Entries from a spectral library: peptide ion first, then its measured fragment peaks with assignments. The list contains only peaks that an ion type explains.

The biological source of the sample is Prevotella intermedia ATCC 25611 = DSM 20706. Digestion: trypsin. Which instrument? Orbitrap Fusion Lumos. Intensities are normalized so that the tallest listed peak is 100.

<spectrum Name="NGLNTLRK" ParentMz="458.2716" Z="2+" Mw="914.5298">
<peak_mz>84.080 86.096 87.055 129.102 130.086 143.118 144.077 147.113 171.113 172.072 216.098 257.161 267.145 268.129 285.156 303.214 307.685 316.198 364.228 372.740 392.245 392.740 401.251 416.298 449.759 485.282 499.336 517.345 613.377 614.362 631.388 727.446 744.472 784.467 801.494</peak_mz>
<relInt>5 36 14 8 3 18 14 7 7 59 3 3 4 8 27 6 2 7 2 10 3 3 26 11 24 5 3 28 8 20 100 3 20 4 16</relInt>
<ann>"Imm-K-NH3" "Imm-L/I" "a1+" "y1-H2O+" "y1-NH3+" "GL-CO internal" "a2+" "y1+" "GL internal" "b2+" "NT internal" "a3+" "b3-H2O+" "b3-NH3+" "b3+" "y2+" "y5-NH3++" "y5++" "y6-NH3++" "y6++" "y7-H2O++" "y7-NH3++" "y7++" "y3+" "precursor-NH3++" "NTLR internal" "y4-H2O+" "y4+" "y5-H2O+" "y5-NH3+" "y5+" "y6-NH3+" "y6+" "y7-NH3+" "y7+"</ann>
</spectrum>
ID confidence: 99%

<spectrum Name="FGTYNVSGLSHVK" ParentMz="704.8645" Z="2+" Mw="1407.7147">
<peak_mz>120.081 136.076 147.113 205.097 306.145 470.274 583.354 640.379 727.409 940.519 1103.584</peak_mz>
<relInt>14 17 16 26 30 20 24 33 100 65 44</relInt>
<ann>"Imm-F" "Imm-Y" "y1+" "b2+" "b3+" "y4+" "y5+" "y6+" "y7+" "y9+" "y10+"</ann>
</spectrum>
ID confidence: 99%

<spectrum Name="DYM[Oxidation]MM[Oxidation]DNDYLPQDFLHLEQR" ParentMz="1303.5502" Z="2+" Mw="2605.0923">
<peak_mz>175.118 251.102 279.082 279.097 303.177 362.133 393.140 426.132 432.219 492.139 541.144 545.303 557.171 640.209 641.829 665.334 682.362 704.208 738.355 755.238 795.445 819.236 869.279 916.257 933.278 942.513 984.305 1031.281 1048.305 1057.539 1147.369 1185.597 1194.349 1264.638 1265.630 1271.550 1282.650 1395.734 1541.778 1558.795 1656.804 1673.821 1787.862 1902.885 1985.930</peak_mz>
<relInt>5 2 2 3 11 3 2 14 8 3 2 12 3 3 5 2 19 3 2 2 9 2 2 2 2 22 3 2 2 8 3 3 2 3 5 5 100 16 1 12 1 4 3 3 2</relInt>
<ann>"y1+" "a2+" "M[Oxidation]M internal" "b2+" "y2+" "b3-CH4SO+" "NDY internal" "b3+" "y3+" "M[Oxidation]DND internal" "M[Oxidation]MM[Oxidation]D internal" "y4+" "b4+" "b5-CH4SO+" "y10++" "y5-NH3+" "y5+" "b5+" "PQDFLH internal" "b6-CH4SO+" "y6+" "b6+" "b7-CH4SO+" "b7-NH3+" "b7+" "y7+" "b8-CH4SO+" "b8-NH3+" "b8+" "y8+" "b9-CH4SO+" "y9+" "b9-NH3+" "y10-H2O+" "y10-NH3+" "precursor-CH4SO++" "y10+" "y11+" "y12-NH3+" "y12+" "y13-NH3+" "y13+" "y14+" "y15+" "y16-CH4SO+"</ann>
</spectrum>
ID confidence: 95%

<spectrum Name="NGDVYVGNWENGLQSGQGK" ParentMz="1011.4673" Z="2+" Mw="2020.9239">
<peak_mz>129.102 136.075 155.045 172.071 204.134 235.144 263.139 269.087 270.071 272.123 273.119 287.098 332.192 358.172 369.140 386.167 389.214 434.203 476.246 521.234 532.205 549.229 586.293 587.279 604.304 717.388 774.410 888.453 1000.473 1017.494 1186.548 1203.572 1317.618 1357.616 1374.636 1375.634 1456.685 1473.706 1474.700 1619.731 1636.765 1637.769</peak_mz>
<relInt>8 15 6 49 17 15 18 7 13 6 6 100 7 10 14 52 17 7 43 8 16 21 9 14 25 11 41 25 7 18 6 16 9 17 55 57 8 17 21 6 14 18</relInt>
<ann>"y1-H2O+" "Imm-Y" "b2-NH3+" "b2+" "y2+" "VY-CO internal" "VY internal" "b3-H2O+" "b3-NH3+" "GDV internal" "QSG internal" "b3+" "y3+" "a4+" "b4-NH3+" "b4+" "y4+" "YVGN internal" "y5+" "a5+" "b5-NH3+" "b5+" "y6-H2O+" "y6-NH3+" "y6+" "y7+" "y8+" "y9+" "y10-NH3+" "y10+" "y11-NH3+" "y11+" "y12+" "y13-NH3+" "y13+" "y13+ isotope" "y14-NH3+" "y14+" "y14+ isotope" "y15-NH3+" "y15+" "y15+ isotope"</ann>
</spectrum>
ID confidence: 99%

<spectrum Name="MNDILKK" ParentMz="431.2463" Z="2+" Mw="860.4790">
<peak_mz>84.080 86.096 104.052 129.102 130.086 147.112 201.123 229.064 229.118 230.077 242.186 246.091 257.196 275.207 343.161 344.091 361.117 365.726 388.293 422.732 456.245 501.375 616.402 713.422 730.446</peak_mz>
<relInt>25 41 100 65 21 23 6 6 7 6 18 7 5 18 18 4 14 7 8 4 7 11 21 10 35</relInt>
<ann>"Imm-K-NH3" "Imm-L/I" "Imm-M" "y1-H2O+" "y1-NH3+" "y1+" "DI-CO internal" "b2-NH3+" "DI internal" "ND internal" "LK internal" "b2+" "y2-H2O+" "y2+" "NDI internal" "b3-NH3+" "b3+" "y6++" "y3+" "precursor-NH3++" "NDIL internal" "y4+" "y5+" "y6-NH3+" "y6+"</ann>
</spectrum>
ID confidence: 99%

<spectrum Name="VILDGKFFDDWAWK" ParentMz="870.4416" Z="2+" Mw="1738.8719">
<peak_mz>120.080 129.102 130.086 147.112 159.091 185.164 186.123 213.159 258.123 301.150 315.182 316.165 333.192 373.151 404.229 414.234 448.219 488.177 590.308 650.312 705.334 707.824 708.326 755.860 764.367 820.362 967.429 1114.498 1115.500 1150.568 1151.576 1299.615 1300.617 1414.640 1415.644 1527.723 1528.727</peak_mz>
<relInt>6 43 13 25 63 100 10 80 5 8 5 11 54 5 15 12 6 6 31 9 17 24 33 4 18 12 33 33 38 6 7 14 17 32 45 17 26</relInt>
<ann>"Imm-F" "y1-H2O+" "y1-NH3+" "y1+" "Imm-W" "a2+" "GK internal" "b2+" "WA internal" "DGK internal" "y2-H2O+" "y2-NH3+" "y2+" "DWA internal" "y3+" "LDGK internal" "DGKF internal" "DDWA internal" "y4+" "y10++" "y5+" "y11++" "y11++ isotope" "y12-NH3++" "y12++" "y6+" "y7+" "y8+" "y8+ isotope" "b10+" "b10+ isotope" "y10+" "y10+ isotope" "y11+" "y11+ isotope" "y12+" "y12+ isotope"</ann>
</spectrum>
ID confidence: 99%